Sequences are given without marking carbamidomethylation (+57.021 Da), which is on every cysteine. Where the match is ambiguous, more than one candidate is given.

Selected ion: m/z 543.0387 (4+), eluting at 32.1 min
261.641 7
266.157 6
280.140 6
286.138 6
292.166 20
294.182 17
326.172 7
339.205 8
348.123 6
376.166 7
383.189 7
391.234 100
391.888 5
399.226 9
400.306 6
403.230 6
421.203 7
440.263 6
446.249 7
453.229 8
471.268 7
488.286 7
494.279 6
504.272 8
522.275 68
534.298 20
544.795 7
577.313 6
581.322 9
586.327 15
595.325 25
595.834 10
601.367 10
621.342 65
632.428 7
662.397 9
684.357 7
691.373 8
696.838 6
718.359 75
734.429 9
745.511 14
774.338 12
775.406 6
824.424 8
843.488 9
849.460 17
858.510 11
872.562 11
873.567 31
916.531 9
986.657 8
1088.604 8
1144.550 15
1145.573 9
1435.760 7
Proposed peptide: YKELKPDLTTMDIVMPFK
Estimated probability: 0.99
Mods: none | Calculated mass: 2168.1261 Da | Precursor mass error: -0.2 ppm | Intensity explained: 63% | Cleavages seen: 13 of 17 | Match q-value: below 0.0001 | Source protein: Fibril biogenesis regulator DifD (difD, Q1CXR3) | Position in protein: 43-60 | Precursor neutral mass: 2168.126 Da
Identified fragments:
- y3, 391.23
- b12^2, 718.36
- y4, 522.28
- y5, 621.34
- b10^2, 595.33
- b2, 292.17
- b4, 534.30
- y2, 294.18
- y7, 849.46
- b10-H2O^2, 586.33
- y6, 734.43
- b5, 662.40
- b9, 1088.60
- b14^2, 824.42
- internal MPF, 376.17
- b3, 421.20
- y4^2, 261.64
- b9^2, 544.80
- internal PDL, 326.17
- b8^2, 494.28
- y12-H2O^2, 696.84
- internal TMD, 348.12

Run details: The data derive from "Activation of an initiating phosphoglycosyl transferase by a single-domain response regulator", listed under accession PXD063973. The material is from Myxococcus xanthus DK 1622. Experimental condition: strain: DK1622 background; material: cells. The sample was digested using trypsin. Instrument used: Orbitrap Exploris 480. Fragmentation used: HCD.